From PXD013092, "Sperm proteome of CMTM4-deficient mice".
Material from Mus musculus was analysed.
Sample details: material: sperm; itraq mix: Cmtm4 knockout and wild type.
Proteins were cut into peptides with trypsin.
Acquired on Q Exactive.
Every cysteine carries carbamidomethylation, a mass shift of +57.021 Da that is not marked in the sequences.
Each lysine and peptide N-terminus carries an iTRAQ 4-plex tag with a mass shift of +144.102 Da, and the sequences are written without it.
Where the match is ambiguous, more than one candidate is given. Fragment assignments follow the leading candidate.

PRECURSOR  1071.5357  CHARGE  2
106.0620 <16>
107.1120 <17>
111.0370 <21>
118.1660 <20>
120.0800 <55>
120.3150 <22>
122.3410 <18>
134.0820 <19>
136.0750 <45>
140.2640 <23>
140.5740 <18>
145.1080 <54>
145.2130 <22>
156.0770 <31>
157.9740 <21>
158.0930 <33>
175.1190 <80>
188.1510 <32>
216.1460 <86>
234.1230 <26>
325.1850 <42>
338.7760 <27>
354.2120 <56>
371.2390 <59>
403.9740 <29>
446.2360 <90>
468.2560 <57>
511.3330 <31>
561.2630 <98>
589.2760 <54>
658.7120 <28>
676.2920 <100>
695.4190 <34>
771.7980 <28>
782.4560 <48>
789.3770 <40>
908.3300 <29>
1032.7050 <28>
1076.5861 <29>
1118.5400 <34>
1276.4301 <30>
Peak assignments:
ion	m/z
y1 +R	175.1190
y3 +PV	371.2390
y6 +PLN	695.4190
y7 +S	782.4560
y9 +FF	1076.5861
b1 +A	216.1460
b3 +TE	446.2360
b4 +N(+0.98)	561.2630
b5 +D	676.2920
b6 +I	789.3770
y1-NH3	158.0930
y3-NH3	354.2120
y4-NH3	468.2560
a1	188.1510
int. PLN	325.1850
imm(F)	120.0800
imm(Y)	136.0750
whole tag	145.1080
Candidates:
1) ATEN(+0.98)DIYNFFSPLNPVR	99%
PTMs: deamidation on N4 | Elemental formula: C95[13C]3H144N23[15N]O30 | Mass error: +0.8 ppm | Cleavages seen: 10 of 16 | Neutral mass: 2141.057 Da | Stretches of unproven order: T2-E3, Y7-N8, P12-N14, P15-V16